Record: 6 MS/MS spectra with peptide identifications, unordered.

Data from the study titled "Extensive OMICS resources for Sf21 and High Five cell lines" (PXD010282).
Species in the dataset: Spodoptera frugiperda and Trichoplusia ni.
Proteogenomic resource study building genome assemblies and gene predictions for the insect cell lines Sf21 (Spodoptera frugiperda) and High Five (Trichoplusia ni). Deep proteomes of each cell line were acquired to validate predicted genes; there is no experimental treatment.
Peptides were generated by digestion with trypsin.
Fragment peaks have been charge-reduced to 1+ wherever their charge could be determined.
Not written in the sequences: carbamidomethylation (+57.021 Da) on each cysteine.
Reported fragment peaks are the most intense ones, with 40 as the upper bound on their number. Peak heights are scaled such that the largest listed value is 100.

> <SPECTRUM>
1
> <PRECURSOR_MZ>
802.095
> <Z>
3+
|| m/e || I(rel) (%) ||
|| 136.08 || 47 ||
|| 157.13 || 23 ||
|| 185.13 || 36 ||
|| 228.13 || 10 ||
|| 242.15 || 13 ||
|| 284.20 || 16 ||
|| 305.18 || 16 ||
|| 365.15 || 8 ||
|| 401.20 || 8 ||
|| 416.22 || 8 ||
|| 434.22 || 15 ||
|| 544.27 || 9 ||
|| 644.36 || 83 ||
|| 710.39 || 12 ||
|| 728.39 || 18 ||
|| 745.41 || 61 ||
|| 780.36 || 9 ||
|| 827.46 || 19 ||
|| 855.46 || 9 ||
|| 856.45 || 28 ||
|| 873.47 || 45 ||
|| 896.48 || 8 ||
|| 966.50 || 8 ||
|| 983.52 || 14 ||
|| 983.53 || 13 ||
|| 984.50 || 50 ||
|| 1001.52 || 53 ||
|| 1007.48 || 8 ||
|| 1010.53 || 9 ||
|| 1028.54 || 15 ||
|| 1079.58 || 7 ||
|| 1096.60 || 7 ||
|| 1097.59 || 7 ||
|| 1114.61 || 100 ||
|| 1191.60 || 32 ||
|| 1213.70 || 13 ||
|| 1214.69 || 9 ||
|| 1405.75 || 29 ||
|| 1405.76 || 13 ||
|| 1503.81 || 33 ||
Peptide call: AIVQSGTAVSNYVIQQTPIESAK 99%
Fragment annotation: imm Y = 136.08 | a2 = 157.13 | b2 = 185.13 | VQ internal = 228.13 | IQ internal = 242.15 | b3 = 284.20 | y3 = 305.18 | SNY internal = 365.15 | IESA internal = 401.20 | y4-H2O = 416.22 | y4 = 434.22 | y6 = 644.36 | b8-H2O = 710.39 | b8 = 728.39 | y7 = 745.41 | b9 = 827.46 | y8-H2O = 855.46 | y8-NH3 = 856.45 | y8 = 873.47 | b10-H2O = 896.48 | y9-H2O = 983.52 | y9-NH3 = 984.50 | y9 = 1001.52 | b11-H2O = 1010.53 | b11 = 1028.54 | y10-H2O = 1096.60 | y10-NH3 = 1097.59 | y10 = 1114.61 | b12 = 1191.60

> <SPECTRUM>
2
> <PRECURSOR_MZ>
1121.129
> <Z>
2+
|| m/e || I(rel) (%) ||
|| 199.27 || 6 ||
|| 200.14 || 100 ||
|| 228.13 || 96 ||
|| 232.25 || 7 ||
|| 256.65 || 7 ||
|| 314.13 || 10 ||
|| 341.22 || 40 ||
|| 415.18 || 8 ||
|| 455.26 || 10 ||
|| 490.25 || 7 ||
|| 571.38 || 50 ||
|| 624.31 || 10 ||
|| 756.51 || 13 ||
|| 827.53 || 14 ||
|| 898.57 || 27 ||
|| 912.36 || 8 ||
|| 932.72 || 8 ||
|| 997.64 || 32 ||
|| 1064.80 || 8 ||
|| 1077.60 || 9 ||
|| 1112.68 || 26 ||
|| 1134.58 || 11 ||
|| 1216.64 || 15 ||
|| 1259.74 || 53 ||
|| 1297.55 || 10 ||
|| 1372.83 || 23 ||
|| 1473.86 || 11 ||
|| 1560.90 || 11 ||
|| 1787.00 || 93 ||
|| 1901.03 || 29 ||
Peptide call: NIINPESTIFDVAAGKPLTLK 99%
Fragment annotation: a2 = 200.14 | b2 = 228.13 | PES internal = 314.13 | b3 = 341.22 | PEST internal = 415.18 | b4 = 455.26 | y5 = 571.38 | y7 = 756.51 | y8 = 827.53 | y9 = 898.57 | y10 = 997.64 | y11 = 1112.68 | y12 = 1259.74 | y13 = 1372.83 | y14 = 1473.86 | y15 = 1560.90 | y17 = 1787.00 | y18 = 1901.03

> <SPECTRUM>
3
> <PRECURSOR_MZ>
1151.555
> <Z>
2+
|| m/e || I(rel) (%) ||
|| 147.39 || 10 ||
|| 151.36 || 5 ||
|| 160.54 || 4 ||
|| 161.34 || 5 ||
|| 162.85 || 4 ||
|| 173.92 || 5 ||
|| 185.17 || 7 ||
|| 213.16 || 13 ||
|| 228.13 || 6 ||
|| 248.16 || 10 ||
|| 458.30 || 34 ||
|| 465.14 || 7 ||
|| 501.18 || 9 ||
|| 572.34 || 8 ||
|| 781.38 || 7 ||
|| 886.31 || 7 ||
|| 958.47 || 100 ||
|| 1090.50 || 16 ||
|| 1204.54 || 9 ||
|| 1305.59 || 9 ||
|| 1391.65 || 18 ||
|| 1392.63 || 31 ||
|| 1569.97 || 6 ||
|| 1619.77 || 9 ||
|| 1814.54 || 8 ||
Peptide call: VLINDENLSTNMPCENPLTK 90%
Fragment annotation: a2 = 185.17 | b2 = 213.16 | IN internal = 228.13 | y2 = 248.16 | y4 = 458.30 | PCEN internal = 501.18 | y5 = 572.34 | b7-NH3 = 781.38 | y8 = 958.47 | y12 = 1391.65

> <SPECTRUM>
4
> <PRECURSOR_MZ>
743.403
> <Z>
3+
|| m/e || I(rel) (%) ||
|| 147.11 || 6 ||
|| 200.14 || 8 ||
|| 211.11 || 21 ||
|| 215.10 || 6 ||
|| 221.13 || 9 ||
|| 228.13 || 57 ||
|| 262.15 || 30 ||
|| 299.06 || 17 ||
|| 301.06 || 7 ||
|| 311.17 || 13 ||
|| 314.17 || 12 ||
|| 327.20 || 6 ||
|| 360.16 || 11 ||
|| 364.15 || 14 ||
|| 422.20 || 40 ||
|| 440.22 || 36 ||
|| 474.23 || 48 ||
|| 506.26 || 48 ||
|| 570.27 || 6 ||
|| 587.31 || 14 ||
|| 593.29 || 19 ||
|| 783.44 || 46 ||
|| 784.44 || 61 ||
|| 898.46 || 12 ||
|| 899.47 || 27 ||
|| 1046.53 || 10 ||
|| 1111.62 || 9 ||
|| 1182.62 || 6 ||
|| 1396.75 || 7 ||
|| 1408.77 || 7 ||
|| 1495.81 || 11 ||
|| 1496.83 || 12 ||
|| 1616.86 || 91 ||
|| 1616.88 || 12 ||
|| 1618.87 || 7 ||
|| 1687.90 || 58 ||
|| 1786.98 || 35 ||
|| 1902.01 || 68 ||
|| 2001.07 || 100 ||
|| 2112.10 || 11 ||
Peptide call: VQVDVAPTSDRLQLLSPFDK 90%
Fragment annotation: y1 = 147.11 | a2 = 200.14 | b2-NH3 = 211.11 | VD internal = 215.10 | b2 = 228.13 | VDV internal = 314.17 | b3 = 327.20 | PFD internal = 360.16 | y4 = 506.26 | y5 = 593.29 | y14 = 1616.86 | b15-NH3 = 1618.87 | y15 = 1687.90 | y16 = 1786.98 | y17 = 1902.01 | y18 = 2001.07 | y19-NH3 = 2112.10

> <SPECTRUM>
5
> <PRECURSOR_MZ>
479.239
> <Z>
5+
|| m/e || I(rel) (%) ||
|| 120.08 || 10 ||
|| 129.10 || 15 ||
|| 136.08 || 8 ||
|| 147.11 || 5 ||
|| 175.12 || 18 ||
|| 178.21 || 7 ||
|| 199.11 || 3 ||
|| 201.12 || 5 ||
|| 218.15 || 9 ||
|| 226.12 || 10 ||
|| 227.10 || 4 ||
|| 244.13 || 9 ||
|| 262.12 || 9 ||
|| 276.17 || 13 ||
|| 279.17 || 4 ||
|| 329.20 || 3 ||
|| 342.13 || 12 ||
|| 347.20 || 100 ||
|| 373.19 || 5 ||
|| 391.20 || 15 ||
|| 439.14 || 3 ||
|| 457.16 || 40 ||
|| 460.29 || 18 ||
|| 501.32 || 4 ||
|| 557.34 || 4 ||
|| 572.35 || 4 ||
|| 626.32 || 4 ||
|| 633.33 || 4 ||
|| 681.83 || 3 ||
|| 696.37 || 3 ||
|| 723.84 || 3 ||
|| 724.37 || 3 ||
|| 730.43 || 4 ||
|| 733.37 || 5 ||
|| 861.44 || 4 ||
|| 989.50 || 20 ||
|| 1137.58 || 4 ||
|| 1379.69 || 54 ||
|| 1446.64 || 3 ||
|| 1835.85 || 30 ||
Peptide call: DKFPNYLHHVQPEDDPLATR 90%
Fragment annotation: imm F = 120.08 | imm Y = 136.08 | y1 = 175.12 | b2-H2O = 226.12 | b2-NH3 = 227.10 | b2 = 244.13 | y2 = 276.17 | y5^2+ = 279.17 | y3-H2O = 329.20 | PED internal = 342.13 | y3 = 347.20 | b3-H2O = 373.19 | b3 = 391.20 | PEDD internal = 457.16 | y4 = 460.29 | y5 = 557.34 | b10^2+ = 626.32 | b11-NH3^2+ = 681.83 | b11 = 1379.69 | b15 = 1835.85

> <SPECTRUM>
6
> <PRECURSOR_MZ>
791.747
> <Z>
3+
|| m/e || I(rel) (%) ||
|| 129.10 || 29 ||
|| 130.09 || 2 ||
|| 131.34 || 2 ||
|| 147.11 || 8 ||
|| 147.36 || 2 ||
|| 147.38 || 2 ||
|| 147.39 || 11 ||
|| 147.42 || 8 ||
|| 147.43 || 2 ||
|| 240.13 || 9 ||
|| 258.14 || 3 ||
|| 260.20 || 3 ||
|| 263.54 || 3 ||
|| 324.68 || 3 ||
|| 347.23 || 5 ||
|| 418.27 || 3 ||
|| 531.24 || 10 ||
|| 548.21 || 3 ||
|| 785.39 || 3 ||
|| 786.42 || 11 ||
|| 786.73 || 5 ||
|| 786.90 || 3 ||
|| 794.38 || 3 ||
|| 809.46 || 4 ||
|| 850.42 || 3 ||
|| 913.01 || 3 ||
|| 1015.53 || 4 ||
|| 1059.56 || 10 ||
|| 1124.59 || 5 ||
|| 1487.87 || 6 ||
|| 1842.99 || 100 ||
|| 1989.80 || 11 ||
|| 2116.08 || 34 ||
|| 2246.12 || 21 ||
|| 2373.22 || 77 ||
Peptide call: KESADPEEIRTATGTLQQASLK 90%
Fragment annotation: y1-H2O = 129.10 | y1-NH3 = 130.09 | y1 = 147.11 | b2-H2O = 240.13 | b2 = 258.14 | y2 = 260.20 | y3 = 347.23 | y4 = 418.27 | b5 = 531.24 | b16^2+ = 850.42 | y14 = 1487.87 | y17 = 1842.99 | y20 = 2116.08 | precursor = 2373.22